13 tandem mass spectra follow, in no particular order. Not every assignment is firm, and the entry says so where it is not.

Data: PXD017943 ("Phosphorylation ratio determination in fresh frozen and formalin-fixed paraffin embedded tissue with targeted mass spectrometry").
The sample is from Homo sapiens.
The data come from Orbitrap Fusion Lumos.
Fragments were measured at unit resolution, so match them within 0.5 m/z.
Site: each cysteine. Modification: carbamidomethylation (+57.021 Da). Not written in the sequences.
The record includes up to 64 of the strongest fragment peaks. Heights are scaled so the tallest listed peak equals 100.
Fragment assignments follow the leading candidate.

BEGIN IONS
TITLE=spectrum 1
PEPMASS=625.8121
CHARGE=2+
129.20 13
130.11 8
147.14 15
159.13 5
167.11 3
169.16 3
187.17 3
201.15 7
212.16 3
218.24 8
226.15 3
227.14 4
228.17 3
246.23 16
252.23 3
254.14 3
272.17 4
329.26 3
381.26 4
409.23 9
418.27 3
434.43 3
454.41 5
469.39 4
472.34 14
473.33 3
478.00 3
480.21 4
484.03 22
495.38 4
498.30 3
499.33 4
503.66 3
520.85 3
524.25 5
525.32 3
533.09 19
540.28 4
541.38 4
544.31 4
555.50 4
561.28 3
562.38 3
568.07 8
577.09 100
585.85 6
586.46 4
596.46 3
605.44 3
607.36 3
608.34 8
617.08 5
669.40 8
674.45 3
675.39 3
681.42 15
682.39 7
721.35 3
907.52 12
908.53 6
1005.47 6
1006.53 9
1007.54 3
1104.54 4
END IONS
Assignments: nothing assigned
Candidate sequences: no peptide assigned

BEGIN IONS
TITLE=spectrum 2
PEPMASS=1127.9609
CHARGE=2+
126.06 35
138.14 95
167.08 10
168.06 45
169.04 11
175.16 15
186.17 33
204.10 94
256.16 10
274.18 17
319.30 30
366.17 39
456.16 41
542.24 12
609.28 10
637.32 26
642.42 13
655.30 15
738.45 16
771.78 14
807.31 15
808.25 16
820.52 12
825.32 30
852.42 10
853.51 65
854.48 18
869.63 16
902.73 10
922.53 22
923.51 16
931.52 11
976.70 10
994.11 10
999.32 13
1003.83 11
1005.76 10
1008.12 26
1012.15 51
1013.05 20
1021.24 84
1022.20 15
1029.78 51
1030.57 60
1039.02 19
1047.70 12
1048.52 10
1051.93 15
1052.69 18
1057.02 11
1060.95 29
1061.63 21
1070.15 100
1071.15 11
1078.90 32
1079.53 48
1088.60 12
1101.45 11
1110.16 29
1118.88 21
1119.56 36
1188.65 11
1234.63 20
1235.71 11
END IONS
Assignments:
175.16	y(1) +R
319.30	y(3) +GS
456.16	y(4) +H
642.42	y(6) +SV
853.51	y(8) +PN
869.63	y(15)^2
655.30	b(6)
1234.63	y(12)-H3PO4
820.52	y(15)-H3PO4^2
637.32	b(6)-H2O
825.32	b(8)-H3PO4
808.25	a(7)
738.45	b(7)-H3PO4 or y(7)-H2O
922.53	b(9)-H3PO4 or y(9)-H3PO4
1078.90	precursor-H3PO4^2
1118.88	precursor-H2O^2
854.48	y(8)+i
Candidate sequences: {"ESLSTHT[Phospho]SPSQS[Phospho]PNSVHGSR": "40%", "ESLSTHTS[Phospho]PSQS[Phospho]PNSVHGSR": "35%"}

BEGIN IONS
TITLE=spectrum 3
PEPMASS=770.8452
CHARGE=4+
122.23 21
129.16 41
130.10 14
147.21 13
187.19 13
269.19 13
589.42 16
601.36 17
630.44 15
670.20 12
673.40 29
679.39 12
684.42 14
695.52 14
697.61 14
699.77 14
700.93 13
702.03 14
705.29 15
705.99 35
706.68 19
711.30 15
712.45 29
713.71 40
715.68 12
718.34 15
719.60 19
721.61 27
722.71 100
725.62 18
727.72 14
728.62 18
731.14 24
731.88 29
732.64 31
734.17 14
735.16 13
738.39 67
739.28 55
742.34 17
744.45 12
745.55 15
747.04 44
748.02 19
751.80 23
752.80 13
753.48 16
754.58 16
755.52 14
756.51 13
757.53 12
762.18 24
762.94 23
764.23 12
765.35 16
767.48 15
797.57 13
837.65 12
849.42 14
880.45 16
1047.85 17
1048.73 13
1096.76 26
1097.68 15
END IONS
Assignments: nothing assigned
Candidate sequences: no confident match

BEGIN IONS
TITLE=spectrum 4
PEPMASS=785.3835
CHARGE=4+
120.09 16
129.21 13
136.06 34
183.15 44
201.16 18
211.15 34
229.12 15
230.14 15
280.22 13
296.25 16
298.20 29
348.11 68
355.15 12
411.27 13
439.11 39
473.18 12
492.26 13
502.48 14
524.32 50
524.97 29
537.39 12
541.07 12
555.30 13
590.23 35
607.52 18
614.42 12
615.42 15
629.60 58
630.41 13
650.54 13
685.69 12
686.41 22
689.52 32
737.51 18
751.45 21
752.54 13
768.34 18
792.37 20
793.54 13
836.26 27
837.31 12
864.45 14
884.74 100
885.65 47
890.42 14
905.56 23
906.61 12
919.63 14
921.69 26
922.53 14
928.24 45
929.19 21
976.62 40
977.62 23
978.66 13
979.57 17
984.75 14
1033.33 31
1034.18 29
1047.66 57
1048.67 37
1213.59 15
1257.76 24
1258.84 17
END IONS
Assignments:
751.45	y(6)
864.45	y(7) +L
979.57	y(8) +D
1213.59	y(10) +PH
607.52	y(10)^2
836.26	y(15)^2
884.74	y(16)^2 +P
590.23	y(16)^3
928.24	y(17)^2 +S
984.75	y(18)^2 +L
1033.33	y(19)^2 +P
890.42	b(9)
792.37	b(9)-H3PO4
905.56	b(10)-H3PO4
976.62	b(11)-H3PO4
793.54	b(9)-H3PO4+i
906.61	b(10)-H3PO4+i
977.62	b(11)-H3PO4+i
Candidate sequences: {"ASGSLS[Phospho]PPILAPLSPGAEISPHDLSLESCR": "60%", "ASGS[Phospho]LSPPILAPLSPGAEISPHDLSLESCR": "15%", "AS[Phospho]GSLSPPILAPLSPGAEISPHDLSLESCR": "15%"}

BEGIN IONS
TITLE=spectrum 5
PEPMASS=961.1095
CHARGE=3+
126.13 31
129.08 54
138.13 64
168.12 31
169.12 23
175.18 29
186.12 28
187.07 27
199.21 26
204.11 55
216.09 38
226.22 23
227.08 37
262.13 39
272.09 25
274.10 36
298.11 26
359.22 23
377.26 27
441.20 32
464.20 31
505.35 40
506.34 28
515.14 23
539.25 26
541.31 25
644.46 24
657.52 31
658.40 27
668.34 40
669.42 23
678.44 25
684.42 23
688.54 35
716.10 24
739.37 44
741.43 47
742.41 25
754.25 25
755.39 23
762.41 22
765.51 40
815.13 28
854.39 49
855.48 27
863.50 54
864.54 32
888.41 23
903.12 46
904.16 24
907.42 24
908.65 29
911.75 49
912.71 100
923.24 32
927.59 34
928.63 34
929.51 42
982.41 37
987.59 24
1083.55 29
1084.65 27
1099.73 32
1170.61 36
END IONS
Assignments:
175.18	y(1) +R
262.13	y(2) +S
377.26	y(3) +D
505.35	y(4) +Q
668.34	y(5) +Y
739.37	y(6) +A
854.39	y(7) +D
982.41	y(8) +Q
1083.55	y(9) +T
1170.61	y(10) +S
1099.73	b(11)
359.22	y(3)-H2O
272.09	b(3)-H2O
515.14	b(10)^2 or b(5)
741.43	b(7) or b(14)^2
927.59	b(9) or y(16)^2
928.63	precursor-H3PO4^3
669.42	y(5)+i
855.48	y(7)+i
Candidate sequences: {"TTSKPLISVTAQSS[Phospho]TESTQDAYQDSR": "25%", "TTSKPLISVTAQS[Phospho]STESTQDAYQDSR": "25%", "TTSKPLISVT[Phospho]AQSSTESTQDAYQDSR": "20%", "TTSKPLISVTAQSST[Phospho]ESTQDAYQDSR": "10%"}

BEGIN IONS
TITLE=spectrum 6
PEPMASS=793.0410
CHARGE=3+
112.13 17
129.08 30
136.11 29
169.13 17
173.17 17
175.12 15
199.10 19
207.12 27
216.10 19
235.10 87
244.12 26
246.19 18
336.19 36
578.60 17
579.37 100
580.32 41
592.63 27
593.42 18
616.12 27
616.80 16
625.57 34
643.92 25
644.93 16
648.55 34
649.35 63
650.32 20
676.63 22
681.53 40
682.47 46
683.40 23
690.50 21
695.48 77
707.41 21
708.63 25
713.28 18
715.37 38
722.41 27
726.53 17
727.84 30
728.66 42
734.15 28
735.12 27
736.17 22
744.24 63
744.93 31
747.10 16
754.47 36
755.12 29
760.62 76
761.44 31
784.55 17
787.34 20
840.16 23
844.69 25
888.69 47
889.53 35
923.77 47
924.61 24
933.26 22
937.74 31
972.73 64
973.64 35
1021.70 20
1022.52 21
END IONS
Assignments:
175.12	y(1) +R
579.37	y(5)
707.41	y(6) +Q
844.69	y(7) +H
972.73	y(8) +K
937.74	y(16)^2
625.57	y(16)^3
649.35	y(17)^3 +A
1021.70	y(18)^2 +P
681.53	y(18)^3
715.37	y(19)^3 +T
235.10	b(2) +YA
336.19	b(3) +T
690.50	y(6)-NH3
840.16	y(15)-H3PO4^2
207.12	a(2)
888.69	y(16)-H3PO4^2 or y(15)^2
760.62	precursor-H3PO4^3
136.11	imm Y
580.32	y(5)+i
973.64	y(8)+i
Candidate sequences: {"YATPAPSAKS[Phospho]S[Phospho]PSKHQPPPIR": "65%", "YATPAPSAKSS[Phospho]PS[Phospho]KHQPPPIR": "15%", "YATPAPSAKS[Phospho]SPS[Phospho]KHQPPPIR": "5%", "YATPAPS[Phospho]AKSS[Phospho]PSKHQPPPIR": "5%"}

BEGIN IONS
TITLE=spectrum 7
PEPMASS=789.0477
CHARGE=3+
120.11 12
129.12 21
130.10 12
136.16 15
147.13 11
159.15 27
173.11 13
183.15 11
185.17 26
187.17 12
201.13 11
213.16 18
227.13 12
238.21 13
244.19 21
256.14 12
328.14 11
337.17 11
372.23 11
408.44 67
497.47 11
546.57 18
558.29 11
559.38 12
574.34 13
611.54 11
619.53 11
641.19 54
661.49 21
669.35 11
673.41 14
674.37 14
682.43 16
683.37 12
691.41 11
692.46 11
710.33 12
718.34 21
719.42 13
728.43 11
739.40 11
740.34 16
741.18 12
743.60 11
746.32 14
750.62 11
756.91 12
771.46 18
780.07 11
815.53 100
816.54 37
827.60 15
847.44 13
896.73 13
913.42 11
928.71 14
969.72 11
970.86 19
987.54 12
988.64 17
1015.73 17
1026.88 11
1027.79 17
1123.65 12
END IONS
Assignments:
147.13	y(1) +K
574.34	y(5)
661.49	y(6) +S
815.53	y(8) +PG
408.44	y(8)^2
928.71	y(9) +L
1015.73	y(10) +S
641.19	y(13)^2 +PPA
173.11	b(2) +GD
746.32	b(9)
896.73	b(20)^2
129.12	y(1)-H2O
558.29	b(7)-H2O
728.43	b(9)-H2O
847.44	b(20)-H3PO4^2
987.54	b(12)-H3PO4 or y(20)-H2O^2
816.54	y(8)+i
Candidate sequences: {"GDGGSTTGLSAT[Phospho]PPASLPGSLTNVK": "40%", "GDGGSTTGLS[Phospho]ATPPASLPGSLTNVK": "30%", "GDGGS[Phospho]TTGLSATPPASLPGSLTNVK": "10%", "GDGGST[Phospho]TGLSATPPASLPGSLTNVK": "10%"}

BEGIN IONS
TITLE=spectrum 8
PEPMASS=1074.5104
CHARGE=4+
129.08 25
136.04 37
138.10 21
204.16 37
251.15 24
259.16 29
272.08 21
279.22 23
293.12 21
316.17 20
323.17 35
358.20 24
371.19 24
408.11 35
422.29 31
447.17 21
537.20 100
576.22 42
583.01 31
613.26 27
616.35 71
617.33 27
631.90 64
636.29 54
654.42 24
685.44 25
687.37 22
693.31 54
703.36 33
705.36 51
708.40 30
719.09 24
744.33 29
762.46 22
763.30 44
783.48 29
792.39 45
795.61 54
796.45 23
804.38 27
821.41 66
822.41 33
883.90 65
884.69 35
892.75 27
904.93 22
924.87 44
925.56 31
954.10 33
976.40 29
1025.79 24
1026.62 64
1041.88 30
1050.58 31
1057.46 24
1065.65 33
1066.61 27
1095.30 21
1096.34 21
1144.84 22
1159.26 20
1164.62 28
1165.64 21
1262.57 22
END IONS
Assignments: nothing assigned
Candidate sequences: none found

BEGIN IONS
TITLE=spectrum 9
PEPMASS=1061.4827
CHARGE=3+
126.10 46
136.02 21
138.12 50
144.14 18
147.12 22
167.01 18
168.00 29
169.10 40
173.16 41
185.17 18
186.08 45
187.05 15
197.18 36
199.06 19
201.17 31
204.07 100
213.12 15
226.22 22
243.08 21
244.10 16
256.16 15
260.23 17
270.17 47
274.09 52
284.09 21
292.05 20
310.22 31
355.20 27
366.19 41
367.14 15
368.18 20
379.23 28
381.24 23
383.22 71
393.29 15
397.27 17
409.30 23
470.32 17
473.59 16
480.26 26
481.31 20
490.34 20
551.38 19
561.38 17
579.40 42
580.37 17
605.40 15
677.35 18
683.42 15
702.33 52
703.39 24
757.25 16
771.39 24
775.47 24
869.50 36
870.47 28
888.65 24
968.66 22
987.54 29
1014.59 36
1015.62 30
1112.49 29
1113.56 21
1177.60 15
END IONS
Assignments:
147.12	y(1) +K
260.23	y(2) +L
490.34	y(4) +TE
605.40	y(5) +D
702.33	y(6) +P
869.50	y(7) +S[Phospho]
1112.49	y(10) +GSV
201.17	b(2) +SI
368.18	b(3) +S[Phospho]
677.35	b(6) +LPV
771.39	y(7)-H3PO4
1014.59	y(10)-H3PO4
1177.60	y(11)-H3PO4
270.17	b(3)-H3PO4
383.22	b(4)-H3PO4
480.26	b(5)-H3PO4
579.40	b(6)-H3PO4
775.47	b(8)-H3PO4
888.65	b(9)-H3PO4
173.16	a(2)
968.66	y(8) or b(9)-H2O
136.02	imm Y
580.37	b(6)-H3PO4+i
703.39	y(6)+i
1113.56	y(10)+i
Candidate sequences: {"SIS[Phospho]LPVPVLVEDTSSSSEYGSVS[Phospho]PDTELK": "70%", "S[Phospho]ISLPVPVLVEDTSSSSEYGSVS[Phospho]PDTELK": "15%"}

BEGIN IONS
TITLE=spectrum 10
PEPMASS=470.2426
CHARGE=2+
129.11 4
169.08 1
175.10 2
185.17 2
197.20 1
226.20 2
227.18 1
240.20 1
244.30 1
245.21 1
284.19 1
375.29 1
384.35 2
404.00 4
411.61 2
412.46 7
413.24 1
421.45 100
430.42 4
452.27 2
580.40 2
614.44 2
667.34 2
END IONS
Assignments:
175.10	y(1) +R
614.44	y(5)-H3PO4
411.61	y(6)-H2O^2
580.40	b(5)-H3PO4
667.34	b(6)-H3PO4
421.45	precursor-H3PO4^2
Candidate sequences: {"VQLRT[Phospho]SR": "50%", "VQLRTS[Phospho]R": "50%"}

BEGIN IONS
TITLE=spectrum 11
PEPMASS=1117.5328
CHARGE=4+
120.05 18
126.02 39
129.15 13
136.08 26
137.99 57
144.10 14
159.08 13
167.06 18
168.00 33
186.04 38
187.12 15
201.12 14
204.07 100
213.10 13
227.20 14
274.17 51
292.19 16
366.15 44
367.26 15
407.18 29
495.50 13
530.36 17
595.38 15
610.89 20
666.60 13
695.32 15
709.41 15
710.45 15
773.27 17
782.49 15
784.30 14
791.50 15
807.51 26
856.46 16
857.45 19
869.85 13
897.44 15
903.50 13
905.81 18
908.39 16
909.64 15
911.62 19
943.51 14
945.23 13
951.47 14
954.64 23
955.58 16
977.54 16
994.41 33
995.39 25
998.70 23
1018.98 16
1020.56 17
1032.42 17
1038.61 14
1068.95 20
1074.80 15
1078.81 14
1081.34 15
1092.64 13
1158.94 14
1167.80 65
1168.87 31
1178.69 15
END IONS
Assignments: nothing assigned
Candidate sequences: not identified

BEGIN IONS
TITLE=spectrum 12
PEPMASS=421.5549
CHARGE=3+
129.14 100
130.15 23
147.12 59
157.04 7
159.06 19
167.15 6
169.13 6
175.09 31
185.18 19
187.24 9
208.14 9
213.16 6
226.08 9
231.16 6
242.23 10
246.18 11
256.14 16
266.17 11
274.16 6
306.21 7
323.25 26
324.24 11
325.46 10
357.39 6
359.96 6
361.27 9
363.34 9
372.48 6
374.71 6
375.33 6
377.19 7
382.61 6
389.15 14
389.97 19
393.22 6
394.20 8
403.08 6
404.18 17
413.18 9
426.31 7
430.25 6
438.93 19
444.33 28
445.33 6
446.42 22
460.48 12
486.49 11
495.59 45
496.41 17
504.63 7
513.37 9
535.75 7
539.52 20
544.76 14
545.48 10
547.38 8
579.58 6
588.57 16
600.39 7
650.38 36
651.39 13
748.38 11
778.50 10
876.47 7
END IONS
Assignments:
147.12	y(1) +K
246.18	y(2) +V
444.33	y(4) +PT
748.38	y(6) +HS[Phospho]
374.71	y(6)^2
876.47	y(7) +K
438.93	y(7)^2
495.59	y(8)^2 +I
544.76	y(9)^2 +V
588.57	y(10)^2 +S
175.09	b(2) +SS
274.16	b(3) +V
129.14	y(1)-H2O
426.31	y(4)-H2O
650.38	y(6)-H3PO4
778.50	y(7)-H3PO4
389.97	y(7)-H3PO4^2
446.42	y(8)-H3PO4^2
539.52	y(10)-H3PO4^2
157.04	b(2)-H2O
256.14	b(3)-H2O
361.27	b(7)-H3PO4^2
460.48	b(9)-H3PO4^2
389.15	precursor-H3PO4^3
445.33	y(4)+i
651.39	y(6)-H3PO4+i
Candidate sequences: {"SSVIKHS[Phospho]PTVK": "99%"}
Precursor mass error: -0.2 ppm
Bond coverage: 8 of 10

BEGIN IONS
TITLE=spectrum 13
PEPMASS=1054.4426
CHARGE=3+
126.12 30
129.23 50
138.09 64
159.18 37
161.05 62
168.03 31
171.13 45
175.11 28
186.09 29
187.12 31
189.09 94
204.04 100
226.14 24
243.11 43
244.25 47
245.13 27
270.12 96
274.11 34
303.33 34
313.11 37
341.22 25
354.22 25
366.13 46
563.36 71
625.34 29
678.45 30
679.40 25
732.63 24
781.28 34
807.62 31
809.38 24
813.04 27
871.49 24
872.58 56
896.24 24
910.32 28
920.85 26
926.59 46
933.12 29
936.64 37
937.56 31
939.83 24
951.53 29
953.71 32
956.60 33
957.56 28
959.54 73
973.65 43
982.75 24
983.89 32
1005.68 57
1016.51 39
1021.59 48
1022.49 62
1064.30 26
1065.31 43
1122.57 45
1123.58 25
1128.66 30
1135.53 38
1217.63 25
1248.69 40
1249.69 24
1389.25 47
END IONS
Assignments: nothing assigned
Candidate sequences: none found